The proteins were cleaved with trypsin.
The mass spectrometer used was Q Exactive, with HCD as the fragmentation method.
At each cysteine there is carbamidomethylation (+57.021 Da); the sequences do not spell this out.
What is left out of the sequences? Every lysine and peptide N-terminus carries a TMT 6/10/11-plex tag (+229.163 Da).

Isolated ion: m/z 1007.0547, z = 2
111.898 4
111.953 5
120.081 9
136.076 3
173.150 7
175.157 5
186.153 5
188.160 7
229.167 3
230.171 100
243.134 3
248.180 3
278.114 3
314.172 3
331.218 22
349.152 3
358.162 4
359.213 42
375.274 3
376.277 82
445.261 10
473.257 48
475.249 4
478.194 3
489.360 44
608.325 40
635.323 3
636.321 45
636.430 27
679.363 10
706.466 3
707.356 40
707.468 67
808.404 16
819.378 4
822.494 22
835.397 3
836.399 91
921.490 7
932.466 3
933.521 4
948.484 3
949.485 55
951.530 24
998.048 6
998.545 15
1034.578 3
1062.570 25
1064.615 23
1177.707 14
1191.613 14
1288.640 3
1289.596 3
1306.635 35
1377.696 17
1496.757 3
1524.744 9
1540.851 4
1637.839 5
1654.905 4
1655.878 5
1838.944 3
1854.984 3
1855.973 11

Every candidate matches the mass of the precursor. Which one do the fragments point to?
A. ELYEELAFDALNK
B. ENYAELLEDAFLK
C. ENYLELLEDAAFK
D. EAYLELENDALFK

It's B: ENYAELLEDAFLK. Totals of matched b and y ions: 4 for A, 21 for B, 7 for C and 10 for D.

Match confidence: 0.99
Labelled peaks:
120.08 → Imm-F
136.08 → Imm-Y
230.17 → tag ion
243.13 → internal EL
278.11 → internal NY
314.17 → internal AEL
331.22 → a1
349.15 → internal NYA
358.16 → internal LED
359.21 → b1
376.28 → y1
445.26 → a2
473.26 → b2
478.19 → internal NYAE
489.36 → y2
608.33 → a3
636.32 → b3
636.43 → y3
679.36 → a4
707.36 → b4
707.47 → y4
808.40 → a5
819.38 → b5-NH3
822.49 → y5
836.40 → b5
921.49 → a6
932.47 → b6-NH3
933.52 → y6-H2O
949.49 → b6
951.53 → y6
998.05 → precursor-H2O++
998.55 → precursor-NH3++
1034.58 → a7
1062.57 → b7
1064.62 → y7
1177.71 → y8
1191.61 → b8
1288.64 → b9-H2O
1306.64 → b9
1496.76 → a11
1524.74 → b11
1540.85 → y11
1637.84 → b12
1654.91 → y12